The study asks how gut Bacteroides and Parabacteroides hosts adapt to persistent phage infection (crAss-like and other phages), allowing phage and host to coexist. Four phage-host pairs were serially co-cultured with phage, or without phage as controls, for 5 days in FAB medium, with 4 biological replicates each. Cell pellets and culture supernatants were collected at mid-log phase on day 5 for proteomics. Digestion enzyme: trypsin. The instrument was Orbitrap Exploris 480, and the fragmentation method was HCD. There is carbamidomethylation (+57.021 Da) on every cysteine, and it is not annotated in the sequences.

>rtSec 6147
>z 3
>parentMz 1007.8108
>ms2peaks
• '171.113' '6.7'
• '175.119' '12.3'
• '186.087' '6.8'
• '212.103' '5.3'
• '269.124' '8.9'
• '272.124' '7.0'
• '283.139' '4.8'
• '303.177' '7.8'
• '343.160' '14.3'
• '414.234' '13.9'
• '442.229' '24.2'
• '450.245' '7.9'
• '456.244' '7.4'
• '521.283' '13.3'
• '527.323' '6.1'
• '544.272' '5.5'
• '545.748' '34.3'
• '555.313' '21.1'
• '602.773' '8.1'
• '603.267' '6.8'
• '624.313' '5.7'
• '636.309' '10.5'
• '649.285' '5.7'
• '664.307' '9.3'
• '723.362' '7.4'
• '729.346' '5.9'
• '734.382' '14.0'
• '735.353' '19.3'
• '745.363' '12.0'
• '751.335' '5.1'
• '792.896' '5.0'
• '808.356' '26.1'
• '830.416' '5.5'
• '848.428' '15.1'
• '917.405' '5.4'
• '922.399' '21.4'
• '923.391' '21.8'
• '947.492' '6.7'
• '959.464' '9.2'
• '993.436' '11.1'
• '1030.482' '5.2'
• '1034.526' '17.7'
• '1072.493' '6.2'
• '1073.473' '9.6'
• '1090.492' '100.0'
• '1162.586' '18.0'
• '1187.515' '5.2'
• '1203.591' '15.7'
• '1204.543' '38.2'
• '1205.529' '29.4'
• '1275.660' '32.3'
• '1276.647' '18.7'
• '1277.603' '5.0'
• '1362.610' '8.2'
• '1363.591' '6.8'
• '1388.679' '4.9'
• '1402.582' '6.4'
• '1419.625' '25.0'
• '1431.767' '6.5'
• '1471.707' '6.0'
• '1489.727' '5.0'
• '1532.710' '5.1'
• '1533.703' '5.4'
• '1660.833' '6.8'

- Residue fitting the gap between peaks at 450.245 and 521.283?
  The gap amounts to 71.038; the matching residue is alanine (A) at residue mass 71.037.

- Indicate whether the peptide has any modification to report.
  No modifications to list.

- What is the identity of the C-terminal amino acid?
  Residue: arginine (R).

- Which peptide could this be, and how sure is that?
  * VADGVISTSEMIGQTLGSANPANGDDAFQR: almost certain

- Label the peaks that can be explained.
  b2 171.11; y1 175.12; internal GQ 186.09; internal NP 212.10; internal DGV 272.12; internal ANP 283.14; y2 303.18; b4 343.16; a5 414.23; b5 442.23; y3 450.25; y4 521.28; y10^2 545.75; b6 555.31; y11^2 602.77; y5 636.31; y6 751.34; y7 808.36; y8 922.40; b10 959.46; y9 993.44; b11-H2O 1072.49; y10-NH3 1073.47; y11-NH3 1187.52; b12 1203.59; y11 1204.54; y13 1362.61; b14 1388.68; y14 1419.63; b15-H2O 1471.71; b15 1489.73; y15 1532.71; y15 iso1 1533.70
Likely also present: ILQDNGVLQSVIASCLER/2 at m/z 1008.03, with y5 664.31; y7 848.43; y8 947.49; y9 1034.53; y10 1162.59; y13 1431.77; y15 1660.83